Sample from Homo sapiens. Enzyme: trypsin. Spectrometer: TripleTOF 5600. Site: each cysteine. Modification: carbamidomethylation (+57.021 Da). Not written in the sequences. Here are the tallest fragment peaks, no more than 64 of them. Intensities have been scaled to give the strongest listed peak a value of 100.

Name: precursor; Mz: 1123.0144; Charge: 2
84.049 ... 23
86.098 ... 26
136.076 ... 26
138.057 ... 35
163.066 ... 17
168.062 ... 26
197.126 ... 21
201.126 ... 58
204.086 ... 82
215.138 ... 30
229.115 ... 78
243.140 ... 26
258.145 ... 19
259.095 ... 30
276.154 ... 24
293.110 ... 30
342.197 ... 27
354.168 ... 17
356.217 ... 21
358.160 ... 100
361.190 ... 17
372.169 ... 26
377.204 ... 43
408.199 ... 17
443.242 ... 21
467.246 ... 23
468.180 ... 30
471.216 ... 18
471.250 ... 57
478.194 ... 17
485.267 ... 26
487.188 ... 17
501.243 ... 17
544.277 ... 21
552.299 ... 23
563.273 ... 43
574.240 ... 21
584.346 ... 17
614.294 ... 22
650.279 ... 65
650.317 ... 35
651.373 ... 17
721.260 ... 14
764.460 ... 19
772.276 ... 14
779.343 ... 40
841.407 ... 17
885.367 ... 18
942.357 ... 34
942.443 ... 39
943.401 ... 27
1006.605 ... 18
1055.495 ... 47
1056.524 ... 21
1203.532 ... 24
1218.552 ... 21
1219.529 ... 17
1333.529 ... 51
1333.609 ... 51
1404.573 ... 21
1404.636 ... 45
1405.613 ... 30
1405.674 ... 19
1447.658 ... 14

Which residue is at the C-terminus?
Lysine, K.

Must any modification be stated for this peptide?
No.

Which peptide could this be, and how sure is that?
VEEILEQADYLYESGETEK
Reliability: secure, 99%

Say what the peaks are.
276.154 is y2, 377.204 is y3, 563.273 is y5, 779.343 is y7, 1055.495 is y9, 1218.552 is y10, 1404.636 is y12, 229.115 is b2, 358.160 is b3, 471.250 is b4, 258.145 is y2-H2O, 201.126 is a2, 356.217 is int EIL, 478.194 is int QADY, 86.098 is immonium L/I, 136.076 is immonium Y

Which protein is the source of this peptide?
Regulator of microtubule dynamics protein 1 (RMDN1, Q96DB5), residues 83 to 101.

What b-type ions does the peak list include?
b2, b3 and b4.